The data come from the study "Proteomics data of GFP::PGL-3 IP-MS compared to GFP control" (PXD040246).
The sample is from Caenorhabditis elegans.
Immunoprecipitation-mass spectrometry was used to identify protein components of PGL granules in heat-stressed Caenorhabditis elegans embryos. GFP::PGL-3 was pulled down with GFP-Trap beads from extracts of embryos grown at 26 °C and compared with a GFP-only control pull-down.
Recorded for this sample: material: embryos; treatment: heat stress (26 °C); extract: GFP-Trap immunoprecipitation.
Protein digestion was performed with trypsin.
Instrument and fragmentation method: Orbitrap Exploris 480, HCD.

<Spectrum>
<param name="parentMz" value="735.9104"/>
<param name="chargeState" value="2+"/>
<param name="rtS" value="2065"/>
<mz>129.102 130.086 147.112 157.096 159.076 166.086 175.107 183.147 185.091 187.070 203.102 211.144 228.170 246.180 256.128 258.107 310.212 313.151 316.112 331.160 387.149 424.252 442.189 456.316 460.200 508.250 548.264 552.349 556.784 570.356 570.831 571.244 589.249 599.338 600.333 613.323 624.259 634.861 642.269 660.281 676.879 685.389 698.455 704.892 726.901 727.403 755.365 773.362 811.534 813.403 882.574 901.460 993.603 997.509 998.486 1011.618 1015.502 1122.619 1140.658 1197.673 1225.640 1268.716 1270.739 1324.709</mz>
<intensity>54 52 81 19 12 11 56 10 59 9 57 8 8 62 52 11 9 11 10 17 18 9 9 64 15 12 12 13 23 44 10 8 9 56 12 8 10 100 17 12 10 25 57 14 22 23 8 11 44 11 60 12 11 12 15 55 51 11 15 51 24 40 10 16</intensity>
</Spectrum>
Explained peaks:
- y1-H2O, 129.102
- y1-NH3, 130.086
- y1, 147.112
- internal GE-CO, 159.076
- a2, 175.107
- internal PL-CO, 183.147
- b2-H2O, 185.091
- internal GE, 187.070
- b2, 203.102
- internal PL, 211.144
- y2-H2O, 228.170
- y2, 246.180
- b3-H2O, 256.128
- internal AGE, 258.107
- internal PLV, 310.212
- b4-H2O, 313.151
- internal GEE, 316.112
- b4, 331.160
- internal AGEE, 387.149
- internal NPLV, 424.252
- b5-H2O, 442.189
- y4, 456.316
- b5, 460.200
- b10²⁺, 508.250
- b11-NH3²⁺, 548.264
- b11²⁺, 556.784
- y5, 570.356
- y10²⁺, 570.831
- b6, 589.249
- y11²⁺, 599.338
- b12²⁺, 613.323
- y12²⁺, 634.861
- b7-H2O, 642.269
- b7, 660.281
- y13-NH3²⁺, 676.879
- y13²⁺, 685.389
- y6, 698.455
- precursor-H2O²⁺, 726.901
- precursor-NH3²⁺, 727.403
- b8-H2O, 755.365
- b8, 773.362
- y7, 811.534
- y8, 882.574
- b9, 901.460
- y9-H2O, 993.603
- b10-NH3, 998.486
- y9, 1011.618
- b10, 1015.502
- y10, 1140.658
- y11, 1197.673
- b12, 1225.640
- y12, 1268.716
- b13, 1324.709
First choice: TTAGEEALKNPLVK (0.99)
Modifications: none; Formula: C64H111N17O22; Calculated mass: 1469.8090 Da; Share of listed intensity explained: 92%; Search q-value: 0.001; Organism: Caenorhabditis elegans; Measured neutral mass: 1469.806 Da; Specificity: one end was not made by the enzyme; Residues whose order the peaks leave open: none